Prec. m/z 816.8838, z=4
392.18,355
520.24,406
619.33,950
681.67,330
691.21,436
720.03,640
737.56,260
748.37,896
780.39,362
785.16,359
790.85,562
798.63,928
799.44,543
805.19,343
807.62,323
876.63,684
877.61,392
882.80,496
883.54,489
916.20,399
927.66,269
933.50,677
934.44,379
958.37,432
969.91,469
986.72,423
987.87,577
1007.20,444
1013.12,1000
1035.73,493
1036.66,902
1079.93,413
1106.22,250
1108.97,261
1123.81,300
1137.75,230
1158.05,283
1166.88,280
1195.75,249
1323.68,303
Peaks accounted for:
y27+++ 1013.12
y6 619.33
y7 748.37
y8 876.63
y9 933.50
y26+++ 969.91
b16++ 986.72
b18++ 1079.93
y5 520.24
y8 iso1 877.61
y9 iso1 934.44
y15++ 780.39
y4 392.18
b23++ 1323.68
b20++ 1166.88
Best candidate: DIENQYETQITQIEHEVSSSGQEVQSSAK [0.90]
Modifications: none
Calculated mass: 3263.5066 Da
Precursor error: -0.2 ppm
Explained intensity: 43%
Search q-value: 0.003
Protein match: Keratin, type I cytoskeletal 9 (KRT9, P35527)
Position in protein: 340-368
Taxon: Homo sapiens
Neutral mass: 3263.506 Da
Residues whose order the peaks leave open: D1-I2, N4-E14, H15-E16, V17-S18, S26-K29

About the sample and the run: Species of origin: Arabidopsis thaliana. The peptides come from proteins digested with trypsin. Instrument: LTQ Orbitrap Velos. Fragment tolerance: 0.5 m/z.